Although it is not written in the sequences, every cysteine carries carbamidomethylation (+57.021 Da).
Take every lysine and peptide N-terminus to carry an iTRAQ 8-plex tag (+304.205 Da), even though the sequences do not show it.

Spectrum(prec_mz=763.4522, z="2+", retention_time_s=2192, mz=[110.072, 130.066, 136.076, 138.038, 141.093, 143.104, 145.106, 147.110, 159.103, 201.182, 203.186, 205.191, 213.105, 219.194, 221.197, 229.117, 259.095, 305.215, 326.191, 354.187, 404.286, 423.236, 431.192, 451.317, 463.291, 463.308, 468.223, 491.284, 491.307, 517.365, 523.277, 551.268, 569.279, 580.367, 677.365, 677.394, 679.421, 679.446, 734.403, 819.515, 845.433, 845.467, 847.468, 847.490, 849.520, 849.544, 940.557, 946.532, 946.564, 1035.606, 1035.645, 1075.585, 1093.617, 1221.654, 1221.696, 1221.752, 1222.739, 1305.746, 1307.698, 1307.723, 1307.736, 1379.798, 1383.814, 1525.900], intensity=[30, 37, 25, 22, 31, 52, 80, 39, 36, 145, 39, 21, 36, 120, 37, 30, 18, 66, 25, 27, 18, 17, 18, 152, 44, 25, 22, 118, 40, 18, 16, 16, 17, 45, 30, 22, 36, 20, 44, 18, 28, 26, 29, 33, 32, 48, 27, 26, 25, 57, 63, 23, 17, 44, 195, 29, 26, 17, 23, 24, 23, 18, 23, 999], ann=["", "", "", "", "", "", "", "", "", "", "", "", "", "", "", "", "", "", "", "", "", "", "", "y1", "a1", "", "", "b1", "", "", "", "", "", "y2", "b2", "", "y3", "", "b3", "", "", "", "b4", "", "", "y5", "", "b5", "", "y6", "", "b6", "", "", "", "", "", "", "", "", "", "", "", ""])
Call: WWGLVEK (confidence 75%) / WWGIVEK (confidence 20%)
Mass alone cannot separate the I and L versions.
Observed mass: 1524.890 Da

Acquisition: The specimen is from Arachis hypogaea. Sample details: run type: fraction series; material: shell; extract: high-pH reversed-phase peptide fraction; itraq channels: mixed treatment conditions. enzyme=trypsin. Data were collected on TripleTOF 5600.